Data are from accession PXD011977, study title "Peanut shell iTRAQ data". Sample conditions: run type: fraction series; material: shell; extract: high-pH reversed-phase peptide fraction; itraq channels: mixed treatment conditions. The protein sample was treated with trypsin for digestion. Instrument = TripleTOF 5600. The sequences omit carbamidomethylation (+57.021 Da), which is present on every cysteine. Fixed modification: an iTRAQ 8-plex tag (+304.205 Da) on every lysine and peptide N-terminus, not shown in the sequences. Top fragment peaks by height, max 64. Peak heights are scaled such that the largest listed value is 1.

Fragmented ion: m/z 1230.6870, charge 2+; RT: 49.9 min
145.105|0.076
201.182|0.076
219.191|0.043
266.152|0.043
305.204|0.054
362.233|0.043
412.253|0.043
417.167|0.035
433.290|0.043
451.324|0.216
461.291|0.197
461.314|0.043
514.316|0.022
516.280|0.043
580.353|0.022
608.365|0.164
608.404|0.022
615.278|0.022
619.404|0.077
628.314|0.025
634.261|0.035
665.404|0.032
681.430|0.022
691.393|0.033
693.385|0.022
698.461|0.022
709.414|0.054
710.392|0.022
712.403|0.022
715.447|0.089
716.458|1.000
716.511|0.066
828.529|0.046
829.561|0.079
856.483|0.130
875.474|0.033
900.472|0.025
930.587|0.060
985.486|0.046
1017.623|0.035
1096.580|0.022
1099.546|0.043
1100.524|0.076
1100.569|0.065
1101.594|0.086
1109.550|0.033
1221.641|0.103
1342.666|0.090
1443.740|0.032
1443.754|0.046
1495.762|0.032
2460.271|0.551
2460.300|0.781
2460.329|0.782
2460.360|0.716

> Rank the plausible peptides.
1. GVFTFEDEITSTLPPAK, 99%

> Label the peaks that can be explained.
362.233 b1, 451.324 y1, 608.365 b3, 619.404 y3, 709.414 b4, 716.458 y4, 856.483 b5, 930.587 y6, 1017.623 y7, 1100.569 b7, 1342.666 b9, 1443.740 b10, 2460.329 p

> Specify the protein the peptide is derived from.
Ara h 8 allergen isoform 3 (B1PYZ4), residues 2 to 18 (shared; other genes: 2).

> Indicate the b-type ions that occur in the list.
b1, b3, b4, b5, b7, b9 and b10.